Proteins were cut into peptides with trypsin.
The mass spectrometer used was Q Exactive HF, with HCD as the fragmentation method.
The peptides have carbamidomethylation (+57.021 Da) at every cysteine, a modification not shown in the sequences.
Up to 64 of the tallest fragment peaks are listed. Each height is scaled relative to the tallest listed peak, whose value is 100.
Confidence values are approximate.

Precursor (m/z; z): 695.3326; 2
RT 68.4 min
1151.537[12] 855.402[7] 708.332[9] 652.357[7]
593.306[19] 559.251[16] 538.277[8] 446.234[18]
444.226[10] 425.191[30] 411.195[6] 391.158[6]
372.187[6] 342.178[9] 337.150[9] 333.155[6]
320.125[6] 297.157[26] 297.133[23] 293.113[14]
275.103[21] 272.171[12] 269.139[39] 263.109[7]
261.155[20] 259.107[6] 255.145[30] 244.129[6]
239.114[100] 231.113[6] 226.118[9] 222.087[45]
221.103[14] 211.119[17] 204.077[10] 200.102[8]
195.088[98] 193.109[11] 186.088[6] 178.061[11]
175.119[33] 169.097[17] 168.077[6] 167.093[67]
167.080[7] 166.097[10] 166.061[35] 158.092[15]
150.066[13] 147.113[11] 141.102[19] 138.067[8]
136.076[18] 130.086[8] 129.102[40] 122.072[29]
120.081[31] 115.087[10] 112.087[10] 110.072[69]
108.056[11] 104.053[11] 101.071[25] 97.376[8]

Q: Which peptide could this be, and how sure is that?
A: THPAQFDFGQNK
Confidence: 0.99

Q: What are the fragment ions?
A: Imm-Q = 101.071 | Imm-H = 110.072 | Imm-F = 120.081 | y1-H2O = 129.102 | y1-NH3 = 130.086 | y1 = 147.113 | a2 = 211.119 | b2-H2O = 221.103 | b2 = 239.114 | y2-NH3 = 244.129 | y2 = 261.155 | int PAQ = 297.157 | int DFG = 320.125 | b6-NH3^2 = 333.155 | y3-NH3 = 372.187 | int QFD = 391.158 | int PAQF = 444.226 | y4 = 446.234 | int PAQFD = 559.251 | y5 = 593.306 | y6 = 708.332 | y7 = 855.402 | y10 = 1151.537